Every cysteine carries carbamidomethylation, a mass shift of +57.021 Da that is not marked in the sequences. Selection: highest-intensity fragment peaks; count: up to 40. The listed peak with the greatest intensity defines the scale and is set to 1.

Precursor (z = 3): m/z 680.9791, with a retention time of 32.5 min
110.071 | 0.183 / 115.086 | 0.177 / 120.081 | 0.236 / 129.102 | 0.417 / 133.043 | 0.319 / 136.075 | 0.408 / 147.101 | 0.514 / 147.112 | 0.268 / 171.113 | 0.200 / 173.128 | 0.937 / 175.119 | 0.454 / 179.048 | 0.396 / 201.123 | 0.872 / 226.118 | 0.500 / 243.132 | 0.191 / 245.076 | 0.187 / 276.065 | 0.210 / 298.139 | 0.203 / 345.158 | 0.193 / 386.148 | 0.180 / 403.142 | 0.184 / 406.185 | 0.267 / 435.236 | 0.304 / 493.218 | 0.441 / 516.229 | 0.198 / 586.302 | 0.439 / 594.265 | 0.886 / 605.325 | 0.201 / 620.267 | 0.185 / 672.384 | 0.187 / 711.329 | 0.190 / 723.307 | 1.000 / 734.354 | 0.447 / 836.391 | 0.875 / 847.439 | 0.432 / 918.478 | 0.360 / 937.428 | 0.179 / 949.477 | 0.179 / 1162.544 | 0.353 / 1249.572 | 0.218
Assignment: SLTCSAPQCSLLETSACR, probability 99%
Mods: only the fixed ones
Theoretical neutral mass: 2039.9074 Da
Cleavages seen: 9 of 17
Matched peaks: y1 = 175.119; y3 = 406.185; y4 = 493.218; y5 = 594.265; y6 = 723.307; y7 = 836.391; y8 = 949.477; y12++ = 711.329; b2 = 201.123; b6 = 620.267; a2 = 173.128; PQ internal = 226.118; LE internal = 243.132; PQC internal = 386.148; immonium C(cam) = 133.043
Probably mixed in: LSDEAIEDTLEK, 2+, precursor 681.84. Ions: y1 = 147.112; b5 = 516.229; y6 = 734.354; y7 = 847.439; y8 = 918.478; y10 = 1162.544; y11 = 1249.572

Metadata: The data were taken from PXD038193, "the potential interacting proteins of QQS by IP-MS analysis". Material from Arabidopsis thaliana was analysed. Recorded for this sample: material: anthers; time: flower stage 12-15; genotype: QQS overexpression (35S:QQS-Flag); extract: anti-FLAG immunoprecipitation. The digestion used trypsin. Mass spectrometer: LTQ. Fragmentation method: HCD.